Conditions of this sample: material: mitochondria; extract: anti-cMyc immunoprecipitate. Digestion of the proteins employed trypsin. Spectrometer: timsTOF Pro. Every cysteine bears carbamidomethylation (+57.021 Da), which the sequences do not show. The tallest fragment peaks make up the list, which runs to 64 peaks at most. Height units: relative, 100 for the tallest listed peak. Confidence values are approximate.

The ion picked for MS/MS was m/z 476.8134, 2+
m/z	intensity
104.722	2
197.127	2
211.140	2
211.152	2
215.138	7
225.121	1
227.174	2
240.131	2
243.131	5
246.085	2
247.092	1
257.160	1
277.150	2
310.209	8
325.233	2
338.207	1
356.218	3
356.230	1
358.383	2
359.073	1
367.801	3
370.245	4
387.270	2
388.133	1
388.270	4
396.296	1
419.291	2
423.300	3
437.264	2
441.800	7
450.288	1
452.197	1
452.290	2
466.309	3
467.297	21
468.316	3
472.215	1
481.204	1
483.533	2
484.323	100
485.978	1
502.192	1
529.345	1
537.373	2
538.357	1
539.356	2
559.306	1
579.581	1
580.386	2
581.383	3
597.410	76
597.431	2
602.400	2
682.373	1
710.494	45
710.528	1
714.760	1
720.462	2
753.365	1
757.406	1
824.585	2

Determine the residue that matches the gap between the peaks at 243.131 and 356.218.
The distance between the peaks is 113.087, which fits the residue mass of leucine or isoleucine (L/I), 113.084.

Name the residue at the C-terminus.
R, arginine.

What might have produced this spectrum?
ELILPIVR (confident, 99%)

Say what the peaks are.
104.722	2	?
197.127	2	?
211.140	2	?
211.152	2	?
215.138	7	a_2+
225.121	1	b_2-H2O+
227.174	2	int. LI
240.131	2	?
243.131	5	b_2+
246.085	2	?
247.092	1	?
257.160	1	y_2-NH3+
277.150	2	?
310.209	8	?
325.233	2	?
338.207	1	b_3-H2O+
356.218	3	b_3+
356.230	1	?
358.383	2	?
359.073	1	?
367.801	3	?
370.245	4	y_3-NH3+
387.270	2	y_3+
388.133	1	?
388.270	4	?
396.296	1	?
419.291	2	?
423.300	3	?
437.264	2	?
441.800	7	?
450.288	1	?
452.197	1	?
452.290	2	?
466.309	3	?
467.297	21	y_4-NH3+
468.316	3	?
472.215	1	?
481.204	1	?
483.533	2	?
484.323	100	y_4+
485.978	1	?
502.192	1	?
529.345	1	?
537.373	2	?
538.357	1	?
539.356	2	?
559.306	1	?
579.581	1	?
580.386	2	y_5-NH3+
581.383	3	?
597.410	76	y_5+
597.431	2	?
602.400	2	?
682.373	1	?
710.494	45	y_6+
710.528	1	?
714.760	1	?
720.462	2	?
753.365	1	?
757.406	1	?
824.585	2	?

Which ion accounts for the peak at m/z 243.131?
The peak at m/z 243.131 is b_2+: the first 2 residues (EL), charge 1+.